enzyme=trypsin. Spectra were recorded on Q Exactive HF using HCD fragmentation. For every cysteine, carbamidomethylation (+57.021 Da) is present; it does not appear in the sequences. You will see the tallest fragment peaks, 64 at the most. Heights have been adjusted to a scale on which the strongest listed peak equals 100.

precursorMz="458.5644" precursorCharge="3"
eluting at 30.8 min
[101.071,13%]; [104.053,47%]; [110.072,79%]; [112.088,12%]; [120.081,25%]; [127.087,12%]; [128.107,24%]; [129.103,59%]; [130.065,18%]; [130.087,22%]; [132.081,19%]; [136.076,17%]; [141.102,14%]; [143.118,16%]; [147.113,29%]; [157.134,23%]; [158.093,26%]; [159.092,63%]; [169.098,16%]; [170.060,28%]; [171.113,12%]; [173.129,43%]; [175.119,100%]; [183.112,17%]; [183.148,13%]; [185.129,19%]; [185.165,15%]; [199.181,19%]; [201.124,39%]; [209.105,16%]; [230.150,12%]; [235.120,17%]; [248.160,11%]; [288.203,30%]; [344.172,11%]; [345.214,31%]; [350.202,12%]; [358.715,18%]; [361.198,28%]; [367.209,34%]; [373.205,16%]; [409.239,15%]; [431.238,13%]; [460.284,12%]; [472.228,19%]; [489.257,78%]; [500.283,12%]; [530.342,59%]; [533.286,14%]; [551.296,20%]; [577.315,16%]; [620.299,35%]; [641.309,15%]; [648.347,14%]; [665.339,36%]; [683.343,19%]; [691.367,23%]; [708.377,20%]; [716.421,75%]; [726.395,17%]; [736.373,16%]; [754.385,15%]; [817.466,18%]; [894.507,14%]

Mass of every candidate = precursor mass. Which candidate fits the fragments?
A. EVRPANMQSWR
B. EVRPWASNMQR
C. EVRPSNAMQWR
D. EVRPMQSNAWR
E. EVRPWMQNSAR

C

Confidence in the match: very strong
Annotated peaks:
175.12 → y1
489.26 → y3
159.09 → immonium W
104.05 → immonium M
201.12 → a2
665.34 → b6-H2O
620.30 → y4
367.21 → b3-H2O
361.20 → y2
158.09 → y1-NH3
551.30 → b5-H2O
683.34 → b6
472.23 → y3-NH3
726.40 → a7
736.37 → b7-H2O
754.39 → b7
101.07 → immonium Q
112.09 → immonium R-NH3
344.17 → y2-NH3